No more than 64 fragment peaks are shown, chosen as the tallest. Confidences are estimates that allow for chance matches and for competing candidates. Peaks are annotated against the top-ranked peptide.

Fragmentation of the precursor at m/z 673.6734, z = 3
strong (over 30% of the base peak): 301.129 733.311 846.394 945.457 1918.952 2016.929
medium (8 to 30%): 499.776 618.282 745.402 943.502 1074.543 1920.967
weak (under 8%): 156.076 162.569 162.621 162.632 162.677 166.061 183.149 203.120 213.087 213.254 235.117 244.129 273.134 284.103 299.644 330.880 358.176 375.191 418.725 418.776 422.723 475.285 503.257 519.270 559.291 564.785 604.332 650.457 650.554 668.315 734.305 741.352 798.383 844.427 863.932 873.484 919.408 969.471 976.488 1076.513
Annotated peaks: y3 (375.191) | y4 (503.257) | y5 (618.282) | y6 (733.311) | y7 (846.394) | y8 (945.457) | y9 (1076.513) | b7 (844.427) | b7 2+ (422.723) | b8 (943.502) | b9 (1074.543) | y2-NH3 (244.129) | y3-NH3 (358.176) | y5-NH3 2+ (301.129)
First choice: LKKTEEDVMVLDDQNNK
Estimated probability: 99%
Other possibilities: none
Molecular formula: C84H143N23O32S
Calculated mass: 2017.9990 Da
Precursor error: -0.3 ppm
Bond coverage: 8 of 16
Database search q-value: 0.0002
Measured neutral mass: 2017.998 Da
Stretches of unproven order: L1-D7, N15-K17

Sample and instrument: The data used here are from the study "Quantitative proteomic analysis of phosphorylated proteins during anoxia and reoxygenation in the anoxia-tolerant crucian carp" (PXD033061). The sample derives from Carassius carassius. Sample conditions: material: brain; extract: phosphopeptides (TiO2 enrichment). Enzyme used for proteolysis: trypsin. What were the spectra measured on? Q Exactive.